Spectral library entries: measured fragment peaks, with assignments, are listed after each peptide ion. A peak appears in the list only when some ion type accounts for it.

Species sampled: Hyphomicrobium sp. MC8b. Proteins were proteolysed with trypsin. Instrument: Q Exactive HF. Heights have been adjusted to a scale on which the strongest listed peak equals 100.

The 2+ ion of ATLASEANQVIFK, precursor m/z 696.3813
101.071 5 Q immonium
102.055 6 E immonium
120.081 27 F immonium
129.102 46 y1-H2O
130.086 18 y1-NH3
145.097 18 a2
147.113 31 y1
155.081 26 b2-H2O
157.133 18 internal LA-CO
159.077 6 internal AS
173.092 39 b2
185.129 19 internal LA
187.144 19 internal TL-CO
189.086 5 internal SE-CO
197.128 13 internal TL-H2O
215.139 16 internal TL
217.081 13 internal SE
228.133 5 internal QV
243.108 21 internal NQ
268.165 100 b3-H2O
270.108 15 internal ASE-H2O
276.169 6 y2-H2O
286.176 23 b3
288.118 7 internal ASE
294.180 50 y2
314.144 16 internal ANQ
342.175 16 internal NQV
359.156 5 internal ASEA
407.264 25 y3
413.214 11 internal ANQV
506.331 15 y4
748.433 13 y6
819.468 34 y7
948.511 14 y8
1035.549 39 y9
1106.576 17 y10
Confidence: near certain